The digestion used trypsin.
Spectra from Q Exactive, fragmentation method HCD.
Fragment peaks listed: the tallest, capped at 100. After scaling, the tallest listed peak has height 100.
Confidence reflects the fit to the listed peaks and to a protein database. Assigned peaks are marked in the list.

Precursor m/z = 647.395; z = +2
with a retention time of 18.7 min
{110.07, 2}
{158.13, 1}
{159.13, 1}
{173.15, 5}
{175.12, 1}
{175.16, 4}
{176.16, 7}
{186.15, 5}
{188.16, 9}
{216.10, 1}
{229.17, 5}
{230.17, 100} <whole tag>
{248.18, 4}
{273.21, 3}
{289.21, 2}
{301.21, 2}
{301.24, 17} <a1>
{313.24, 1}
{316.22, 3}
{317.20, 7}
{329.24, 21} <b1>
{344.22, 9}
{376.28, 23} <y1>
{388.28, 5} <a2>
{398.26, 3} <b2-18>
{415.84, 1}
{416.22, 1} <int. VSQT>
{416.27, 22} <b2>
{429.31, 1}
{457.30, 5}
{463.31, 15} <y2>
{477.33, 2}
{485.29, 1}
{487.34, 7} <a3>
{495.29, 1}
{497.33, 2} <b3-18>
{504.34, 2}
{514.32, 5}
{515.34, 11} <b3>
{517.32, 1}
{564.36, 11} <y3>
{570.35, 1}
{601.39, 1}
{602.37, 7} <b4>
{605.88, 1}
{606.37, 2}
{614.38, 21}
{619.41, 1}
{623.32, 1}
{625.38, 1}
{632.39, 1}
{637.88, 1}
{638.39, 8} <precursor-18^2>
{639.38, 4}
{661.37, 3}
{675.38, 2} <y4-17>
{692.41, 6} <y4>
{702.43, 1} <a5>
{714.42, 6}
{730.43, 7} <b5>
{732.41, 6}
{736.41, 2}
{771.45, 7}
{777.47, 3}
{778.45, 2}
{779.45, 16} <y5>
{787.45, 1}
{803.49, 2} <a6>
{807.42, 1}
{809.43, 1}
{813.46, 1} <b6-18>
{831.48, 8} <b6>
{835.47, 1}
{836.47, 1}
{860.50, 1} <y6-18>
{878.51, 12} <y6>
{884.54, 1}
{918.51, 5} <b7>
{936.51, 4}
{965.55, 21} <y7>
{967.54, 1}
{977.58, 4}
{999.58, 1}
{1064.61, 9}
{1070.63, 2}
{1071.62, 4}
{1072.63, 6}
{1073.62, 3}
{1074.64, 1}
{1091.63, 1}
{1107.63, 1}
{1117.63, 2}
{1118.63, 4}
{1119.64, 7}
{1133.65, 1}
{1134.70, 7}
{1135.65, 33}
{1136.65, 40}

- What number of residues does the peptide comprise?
  8 amino acid residues.

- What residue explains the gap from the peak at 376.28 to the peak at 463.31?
  The spacing of 87.03 matches serine (S), whose residue mass is 87.03.

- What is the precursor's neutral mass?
  Using (m/z − 1.00728) × 2, the mass is 1292.775 Da.

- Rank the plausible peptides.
  [TMT6plex]-VSVSQTSK[TMT6plex] (prob. 0.99)

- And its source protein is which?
  Coagulation factor IX (F9, P00740), residues 181 to 188.